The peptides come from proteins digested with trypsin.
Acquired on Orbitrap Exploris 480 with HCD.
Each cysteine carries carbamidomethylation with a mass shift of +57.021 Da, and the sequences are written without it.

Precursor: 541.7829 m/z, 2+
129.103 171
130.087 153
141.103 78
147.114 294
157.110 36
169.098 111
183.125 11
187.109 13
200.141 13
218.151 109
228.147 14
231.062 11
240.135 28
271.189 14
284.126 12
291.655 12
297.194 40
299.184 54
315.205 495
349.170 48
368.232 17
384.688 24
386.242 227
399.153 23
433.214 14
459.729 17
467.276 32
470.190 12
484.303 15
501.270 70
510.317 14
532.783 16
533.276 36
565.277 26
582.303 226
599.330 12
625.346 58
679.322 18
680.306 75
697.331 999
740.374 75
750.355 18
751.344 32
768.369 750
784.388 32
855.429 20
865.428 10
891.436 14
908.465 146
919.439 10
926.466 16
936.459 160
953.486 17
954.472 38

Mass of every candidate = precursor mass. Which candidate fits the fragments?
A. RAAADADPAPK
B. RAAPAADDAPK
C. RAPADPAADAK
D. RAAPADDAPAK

D
Matched fragment ions of the b and y series: 10 for A, 11 for B, 8 for C and 20 for D.

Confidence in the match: secure, 99%
Labelled peaks:
y(1)-H2O	129.103
y(1)-NH3	130.087
internal-AP-CO	141.103
y(1)	147.114
internal-AP	169.098
y(2)-H2O	200.141
y(2)	218.151
b(2)	228.147
internal-DD	231.062
internal-AAP	240.135
a(3)	271.189
internal-PAD	284.126
b(6)++	291.655
y(3)-H2O	297.194
b(3)	299.184
y(3)	315.205
b(7)++	349.170
y(4)-H2O	368.232
b(8)++	384.688
y(4)	386.242
internal-PADD	399.153
b(9)++	433.214
b(10)-H2O++	459.729
b(5)	467.276
internal-PADDA	470.190
y(5)	501.270
parent-H2O++	532.783
parent-NH3++	533.276
b(6)-NH3	565.277
b(6)	582.303
b(7)-H2O	679.322
b(7)-NH3	680.306
b(7)	697.331
a(8)	740.374
b(8)-H2O	750.355
b(8)-NH3	751.344
b(8)	768.369
y(8)	784.388
y(9)	855.429
b(9)	865.428
a(10)	908.465
b(10)-NH3	919.439
y(10)	926.466
b(10)	936.459